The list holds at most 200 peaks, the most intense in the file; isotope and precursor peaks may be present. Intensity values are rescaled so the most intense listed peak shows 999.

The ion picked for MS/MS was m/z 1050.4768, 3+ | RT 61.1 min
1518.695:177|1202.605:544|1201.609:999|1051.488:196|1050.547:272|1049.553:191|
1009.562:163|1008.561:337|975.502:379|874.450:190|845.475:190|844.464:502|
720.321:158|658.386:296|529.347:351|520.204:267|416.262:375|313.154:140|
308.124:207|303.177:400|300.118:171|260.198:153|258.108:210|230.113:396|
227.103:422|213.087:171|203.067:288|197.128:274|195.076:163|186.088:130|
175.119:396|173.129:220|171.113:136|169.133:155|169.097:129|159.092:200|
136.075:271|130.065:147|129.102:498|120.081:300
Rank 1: TQAGEAAGGWTGQESLSDSDPEMWELLQR
Estimated probability: 90%
Runners-up: n/a
Modifications: none
Formula: C133H201N37O50S
Calculated monoisotopic mass: 3148.4044 Da
Bond coverage: 10 of 28
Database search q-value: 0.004
Protein: Serine hydroxymethyltransferase, mitochondrial (Shmt2, Q9CZN7)
Precursor neutral mass: 3148.409 Da
Residues the ladder does not order: T1-Q2, A3-S17, D18-D20, P21-E22
Peak assignments: 1201.609 y9, 1202.605 y9+i, 844.464 y6, 227.103 internal PE, 303.177 y2, 230.113 b2, 175.119 y1, 975.502 y7, 416.262 y3, 529.347 y4, 658.386 y5, 203.067 internal SD, 258.108 internal QE, 159.092 imm W, 845.475 y6+i, 1518.695 y12, 213.087 b2-NH3, 300.118 internal SDP, 186.088 internal GQ

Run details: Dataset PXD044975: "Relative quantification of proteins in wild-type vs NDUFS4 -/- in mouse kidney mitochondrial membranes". Origin (species): Mus musculus. Sample details: material: kidney mitochondrial membranes; genotype: Ndufs4 knockout (-/-); health: Leigh syndrome model; time: age 4-5 weeks. The peptides result from digestion with trypsin. Precursors were fragmented using HCD; instrument: Q Exactive HF.